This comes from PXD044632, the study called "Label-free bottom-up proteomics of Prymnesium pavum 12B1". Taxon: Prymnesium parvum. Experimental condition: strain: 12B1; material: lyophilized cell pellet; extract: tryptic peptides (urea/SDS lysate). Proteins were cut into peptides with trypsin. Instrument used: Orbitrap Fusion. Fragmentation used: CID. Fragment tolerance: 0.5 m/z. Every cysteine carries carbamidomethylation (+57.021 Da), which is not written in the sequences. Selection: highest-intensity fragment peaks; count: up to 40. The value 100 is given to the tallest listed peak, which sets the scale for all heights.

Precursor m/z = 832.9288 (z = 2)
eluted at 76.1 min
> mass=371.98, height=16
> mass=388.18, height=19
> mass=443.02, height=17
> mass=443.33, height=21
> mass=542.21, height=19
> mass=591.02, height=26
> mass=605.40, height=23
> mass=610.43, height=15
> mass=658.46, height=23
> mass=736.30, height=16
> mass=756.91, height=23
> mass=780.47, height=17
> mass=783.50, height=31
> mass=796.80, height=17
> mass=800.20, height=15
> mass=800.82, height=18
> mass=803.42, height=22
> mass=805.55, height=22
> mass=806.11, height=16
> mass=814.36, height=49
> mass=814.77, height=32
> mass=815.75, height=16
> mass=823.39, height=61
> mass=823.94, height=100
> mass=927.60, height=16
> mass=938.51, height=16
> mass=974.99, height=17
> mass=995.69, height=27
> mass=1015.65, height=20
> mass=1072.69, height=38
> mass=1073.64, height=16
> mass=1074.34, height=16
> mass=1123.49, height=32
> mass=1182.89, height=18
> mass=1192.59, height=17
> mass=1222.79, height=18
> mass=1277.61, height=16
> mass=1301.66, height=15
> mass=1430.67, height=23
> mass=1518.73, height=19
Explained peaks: b3 (371.98), b4 (443.33), b5 (542.21), y6 (610.43), y8 (780.47), prec-H2O²⁺ (823.94), b9-H2O (938.51), y10 (995.69), y11 (1123.49), b11 (1192.59), y12 (1222.79), b15 (1518.73)
Peptide: (ac)-AEEAVQSQAVHAAALK - very high, 99%
Formula: C71H117N21O25
Theoretical neutral mass: 1663.8529 Da
Error: -5.9 ppm
Organism: Prymnesium parvum
Measured neutral mass: 1663.843 Da